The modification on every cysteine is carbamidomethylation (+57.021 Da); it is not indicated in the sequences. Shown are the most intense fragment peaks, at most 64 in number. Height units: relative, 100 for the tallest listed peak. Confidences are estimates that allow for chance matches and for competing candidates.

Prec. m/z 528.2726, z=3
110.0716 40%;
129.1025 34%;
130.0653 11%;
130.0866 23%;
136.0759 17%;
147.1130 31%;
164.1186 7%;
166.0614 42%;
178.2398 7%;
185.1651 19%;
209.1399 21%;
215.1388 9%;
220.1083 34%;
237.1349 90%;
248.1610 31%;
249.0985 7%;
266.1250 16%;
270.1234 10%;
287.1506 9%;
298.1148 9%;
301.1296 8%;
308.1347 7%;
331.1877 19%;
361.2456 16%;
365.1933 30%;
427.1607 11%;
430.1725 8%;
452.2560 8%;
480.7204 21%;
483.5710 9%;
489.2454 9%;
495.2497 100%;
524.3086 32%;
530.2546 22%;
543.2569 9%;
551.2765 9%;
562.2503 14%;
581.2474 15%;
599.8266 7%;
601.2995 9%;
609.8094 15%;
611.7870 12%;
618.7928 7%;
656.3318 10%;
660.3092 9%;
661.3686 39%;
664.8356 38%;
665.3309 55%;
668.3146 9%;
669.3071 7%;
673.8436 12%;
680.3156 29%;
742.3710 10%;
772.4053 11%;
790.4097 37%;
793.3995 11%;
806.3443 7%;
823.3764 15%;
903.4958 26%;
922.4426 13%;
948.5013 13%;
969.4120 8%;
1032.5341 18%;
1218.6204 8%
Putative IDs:
* VHQWEIEHYLTK | 0.99
Modified residues: none
Formula: C74H107N19O20
Theoretical neutral mass: 1581.7940 Da
Precursor error: +1.3 ppm
Share of listed intensity explained: 75%
Bonds covered: 11 of 11
Precursor neutral mass: 1581.796 Da
Stretches of unproven order: none
Interpreted peaks: y1 at 147.1130 | y2 at 248.1610 | y3 at 361.2456 | y4 at 524.3086 | y5 at 661.3686 | y5++ at 331.1877 | y6 at 790.4097 | y7 at 903.4958 | y7++ at 452.2560 | y8 at 1032.5341 | y9 at 1218.6204 | y9++ at 609.8094 | y10++ at 673.8436 | y11++ at 742.3710 | y11+++ at 495.2497 | b2 at 237.1349 | b3 at 365.1933 | b4 at 551.2765 | b5 at 680.3156 | b6 at 793.3995 | b7 at 922.4426 | b8++ at 530.2546 | b9++ at 611.7870 | y1-H2O at 129.1025 | y1-NH3 at 130.0866 | y6-H2O at 772.4053 | y9-NH3++ at 601.2995 | y10-H2O++ at 664.8356 | y10-NH3++ at 665.3309 | a2 at 209.1399 | int. LT at 215.1388 | int. HQ at 266.1250 | int. HY at 301.1296 | int. EHY at 430.1725 | int. IEHY at 543.2569 | int. HQWE at 581.2474 | imm. H at 110.0716 | imm. Y at 136.0759

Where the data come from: This sample is of Moorella thermoacetica ATCC 39073 origin. Recorded for this sample: strain: ATCC 39073. Digestion of the proteins employed trypsin. The measurements used Orbitrap Fusion Lumos as the mass spectrometer and HCD for fragmentation.